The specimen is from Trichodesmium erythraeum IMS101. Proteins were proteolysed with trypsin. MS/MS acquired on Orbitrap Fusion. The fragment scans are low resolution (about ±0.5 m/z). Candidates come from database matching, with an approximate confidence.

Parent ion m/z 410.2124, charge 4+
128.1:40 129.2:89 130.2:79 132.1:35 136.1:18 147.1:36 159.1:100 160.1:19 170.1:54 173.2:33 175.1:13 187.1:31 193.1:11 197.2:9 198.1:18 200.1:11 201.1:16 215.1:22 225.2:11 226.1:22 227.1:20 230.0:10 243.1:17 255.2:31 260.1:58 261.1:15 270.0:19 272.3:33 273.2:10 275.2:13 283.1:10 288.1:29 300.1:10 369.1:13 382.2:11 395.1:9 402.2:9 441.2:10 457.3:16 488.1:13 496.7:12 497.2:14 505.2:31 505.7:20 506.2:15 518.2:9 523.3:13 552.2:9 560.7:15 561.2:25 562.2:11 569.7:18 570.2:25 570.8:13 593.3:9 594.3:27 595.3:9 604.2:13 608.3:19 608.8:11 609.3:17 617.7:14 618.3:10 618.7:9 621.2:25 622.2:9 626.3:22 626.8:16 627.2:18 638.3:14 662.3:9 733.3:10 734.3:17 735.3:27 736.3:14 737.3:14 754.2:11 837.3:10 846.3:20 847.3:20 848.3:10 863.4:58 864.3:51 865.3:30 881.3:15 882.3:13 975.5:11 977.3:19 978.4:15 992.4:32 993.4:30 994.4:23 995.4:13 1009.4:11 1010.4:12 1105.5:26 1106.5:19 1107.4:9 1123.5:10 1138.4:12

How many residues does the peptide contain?
Number of residues: 13.

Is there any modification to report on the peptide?
Negative.

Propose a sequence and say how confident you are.
VTWLEGYRDENKK
Confidence: 0.99
Other candidates: none

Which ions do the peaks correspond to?
129.2: y1-H2O+, 136.1: Imm-Y, 147.1: y1+, 159.1: Imm-W, 173.2: a2+, 201.1: b2+, 275.2: y2+, 369.1: b3-H2O+, 395.1: y6++, 505.2: y8++, 518.2: y4+, 560.7: b9++ or y9-H2O++, 569.7: y9++, 626.3: y10++, 1009.4: y8+, 1138.4: y9+